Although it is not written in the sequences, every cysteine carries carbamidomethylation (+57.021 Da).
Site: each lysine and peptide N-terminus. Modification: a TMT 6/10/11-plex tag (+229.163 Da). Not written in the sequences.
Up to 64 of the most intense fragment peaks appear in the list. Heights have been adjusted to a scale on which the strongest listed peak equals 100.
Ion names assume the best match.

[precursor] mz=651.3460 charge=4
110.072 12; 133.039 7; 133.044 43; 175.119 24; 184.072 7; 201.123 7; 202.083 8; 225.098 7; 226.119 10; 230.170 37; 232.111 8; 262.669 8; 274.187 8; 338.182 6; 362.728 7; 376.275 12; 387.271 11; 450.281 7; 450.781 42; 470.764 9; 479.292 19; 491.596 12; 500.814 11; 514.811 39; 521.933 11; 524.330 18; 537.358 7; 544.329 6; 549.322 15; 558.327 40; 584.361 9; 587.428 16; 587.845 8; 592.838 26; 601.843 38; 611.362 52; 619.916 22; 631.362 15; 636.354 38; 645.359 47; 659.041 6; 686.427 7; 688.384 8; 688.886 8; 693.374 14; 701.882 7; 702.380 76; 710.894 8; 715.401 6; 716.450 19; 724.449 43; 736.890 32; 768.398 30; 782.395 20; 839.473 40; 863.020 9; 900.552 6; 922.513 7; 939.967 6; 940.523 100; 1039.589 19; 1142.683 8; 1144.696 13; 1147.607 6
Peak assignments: imm(H) at 110.072 | imm(C(cam)) at 133.044 | y(1) at 175.119 | internal SN-H2O at 184.072 | internal VT at 201.123 | internal SN at 202.083 | internal SH at 225.098 | tag ion at 230.170 | y(4)^2 at 262.669 | y(2) at 274.187 | internal ISH at 338.182 | y(6)^2 at 362.728 | y(3) at 387.271 | b(4)^2 at 450.781 | y(8)^2 at 470.764 | b(5)^2 at 479.292 | b(6)^2 at 514.811 | y(4) at 524.330 | b(7)-H2O^2 at 549.322 | b(7)^2 at 558.327 | b(1) at 587.428 | b(8)-H2O^2 at 592.838 | b(8)^2 at 601.843 | y(5) at 611.362 | b(9)-H2O^2 at 636.354 | b(9)^2 at 645.359 | b(10)-H2O^2 at 693.374 | b(10)^2 at 702.380 | y(6) at 724.449 | b(11)^2 at 782.395 | y(7) at 839.473 | b(4) at 900.552 | y(8)-H2O at 922.513 | b(14)^2 at 939.967 | y(8) at 940.523 | y(9) at 1039.589
Best candidate: KPTDGASSSNCVTDISHLVR [almost certain, 99%]
PTMs: only the fixed ones; Formula: C103[13C]8H186N30[15N]2O37S; Calculated mass: 2601.3586 Da; Share of listed intensity explained: 74%; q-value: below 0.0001; Taxon: Rattus norvegicus; Neutral mass: 2601.355 Da

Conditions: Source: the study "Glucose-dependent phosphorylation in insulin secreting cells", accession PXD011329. The specimen is from Rattus norvegicus. Sample details: strain: INS-1E; material: cell lysate; medium: Krebs-Ringer bicarbonate HEPES buffer; multiplexed conditions: high glucose 16.7 mM and low glucose 2.5 mM at 5, 30 and 60 min. Digest: trypsin. Spectrometer: LTQ Orbitrap Elite.